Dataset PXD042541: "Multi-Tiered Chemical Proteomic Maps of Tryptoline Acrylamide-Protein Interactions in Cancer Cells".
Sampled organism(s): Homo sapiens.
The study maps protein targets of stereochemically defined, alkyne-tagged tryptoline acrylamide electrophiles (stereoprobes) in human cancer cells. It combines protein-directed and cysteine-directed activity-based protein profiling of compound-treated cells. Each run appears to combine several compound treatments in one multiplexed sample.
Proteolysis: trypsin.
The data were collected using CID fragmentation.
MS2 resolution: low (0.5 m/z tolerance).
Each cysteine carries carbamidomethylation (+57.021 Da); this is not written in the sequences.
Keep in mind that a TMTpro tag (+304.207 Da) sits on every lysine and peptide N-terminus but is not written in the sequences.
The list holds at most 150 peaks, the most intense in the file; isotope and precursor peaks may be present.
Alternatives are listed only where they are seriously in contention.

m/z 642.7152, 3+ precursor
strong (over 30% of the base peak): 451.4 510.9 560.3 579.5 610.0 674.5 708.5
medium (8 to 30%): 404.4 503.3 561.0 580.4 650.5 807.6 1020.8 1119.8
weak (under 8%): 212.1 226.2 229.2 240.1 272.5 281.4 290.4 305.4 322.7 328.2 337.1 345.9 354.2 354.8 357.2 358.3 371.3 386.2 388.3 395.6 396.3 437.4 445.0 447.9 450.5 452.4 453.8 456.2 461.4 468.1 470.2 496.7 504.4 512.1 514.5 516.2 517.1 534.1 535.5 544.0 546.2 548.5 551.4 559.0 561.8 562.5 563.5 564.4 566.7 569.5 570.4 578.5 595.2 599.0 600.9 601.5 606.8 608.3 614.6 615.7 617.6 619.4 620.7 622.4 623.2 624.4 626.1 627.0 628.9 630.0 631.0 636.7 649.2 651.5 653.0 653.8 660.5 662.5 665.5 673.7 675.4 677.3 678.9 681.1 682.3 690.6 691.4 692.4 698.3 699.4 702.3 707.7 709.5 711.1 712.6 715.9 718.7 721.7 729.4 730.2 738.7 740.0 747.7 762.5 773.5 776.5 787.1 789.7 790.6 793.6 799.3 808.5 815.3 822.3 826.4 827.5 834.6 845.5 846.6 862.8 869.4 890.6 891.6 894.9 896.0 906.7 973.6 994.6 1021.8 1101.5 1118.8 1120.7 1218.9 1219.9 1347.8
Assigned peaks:
y1: 451.4
y2: 579.5
y3: 708.5
y3^2: 354.8
y4: 807.6
b1: 404.4
b2: 503.3
b3: 650.5
b5: 834.6
b7: 1020.8
b7^2: 510.9
b8: 1119.8
b8^2: 560.3
b9: 1218.9
b9^2: 610.0
b10^2: 674.5
b11^2: 738.7
y2-NH3: 562.5
y3-H2O: 690.6
y4-NH3: 790.6
b8-H2O^2: 551.4
b10-H2O^2: 665.5
y1+i: 452.4
b2+i: 504.4
y2+i: 580.4
b3+i: 651.5
y3+i: 709.5
y4+i: 808.5
b7+i: 1021.8
b8+i: 1120.7
b9+i: 1219.9
Top hit: VVFPSGEVVEQK
Match probability: 0.99
Formula: C76[13C]14H146N16[15N]4O25
Theoretical neutral mass: 1925.1119 Da
Precursor mass error: +6.2 ppm
Explained intensity: 71%
Bonds covered: 9 of 11
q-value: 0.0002
Protein match: rRNA methyltransferase 3, mitochondrial (MRM3, Q9HC36)